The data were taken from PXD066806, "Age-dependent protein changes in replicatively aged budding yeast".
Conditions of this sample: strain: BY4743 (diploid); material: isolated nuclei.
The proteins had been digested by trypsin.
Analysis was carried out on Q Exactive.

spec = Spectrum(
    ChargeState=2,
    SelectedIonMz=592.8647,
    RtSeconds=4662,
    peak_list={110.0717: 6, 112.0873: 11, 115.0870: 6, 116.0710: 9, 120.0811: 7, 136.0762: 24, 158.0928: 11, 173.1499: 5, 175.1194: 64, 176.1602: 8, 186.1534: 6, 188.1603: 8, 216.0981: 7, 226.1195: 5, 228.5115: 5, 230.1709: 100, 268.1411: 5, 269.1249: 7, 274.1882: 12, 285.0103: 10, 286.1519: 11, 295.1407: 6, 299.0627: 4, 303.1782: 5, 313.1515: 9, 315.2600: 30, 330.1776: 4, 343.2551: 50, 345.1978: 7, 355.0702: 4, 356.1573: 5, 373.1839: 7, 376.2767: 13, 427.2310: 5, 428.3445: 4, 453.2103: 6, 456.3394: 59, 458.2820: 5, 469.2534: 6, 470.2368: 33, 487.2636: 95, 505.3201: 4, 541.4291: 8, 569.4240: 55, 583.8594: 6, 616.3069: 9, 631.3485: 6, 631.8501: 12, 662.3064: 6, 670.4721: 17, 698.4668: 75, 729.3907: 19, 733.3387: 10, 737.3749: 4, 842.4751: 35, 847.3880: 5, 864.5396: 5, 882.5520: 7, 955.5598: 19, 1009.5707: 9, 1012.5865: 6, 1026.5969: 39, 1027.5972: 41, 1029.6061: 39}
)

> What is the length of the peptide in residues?
8 amino acid residues.

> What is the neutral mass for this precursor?
1183.715 Da, from (m/z − 1.00728) × 2.

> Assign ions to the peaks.
112.0873: Imm-R-NH3
158.0928: y1-NH3
175.1194: y1
216.0981: int SQ
230.1709: tag ion
286.1519: y2-NH3
295.1407: int PSQ-H2O
303.1782: y2
313.1515: int PSQ
315.2600: a1
343.2551: b1
373.1839: y3-NH3
428.3445: a2
456.3394: b2
469.2534: y4-H2O
470.2368: y4-NH3
487.2636: y4
541.4291: a3
569.4240: b3
583.8594: prec-H2O++
616.3069: y5
670.4721: a4
698.4668: b4
729.3907: y6
842.4751: y7
864.5396: b6-H2O
882.5520: b6

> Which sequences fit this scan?
(tmt)-LLLEPSQR (0.99)

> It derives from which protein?
Dynamin-related protein DNM1 (DNM1, P54861), residues 458 to 465.

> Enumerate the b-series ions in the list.
b1, b2, b3, b4 and b6.

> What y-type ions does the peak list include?
y1, y2, y4, y5, y6 and y7.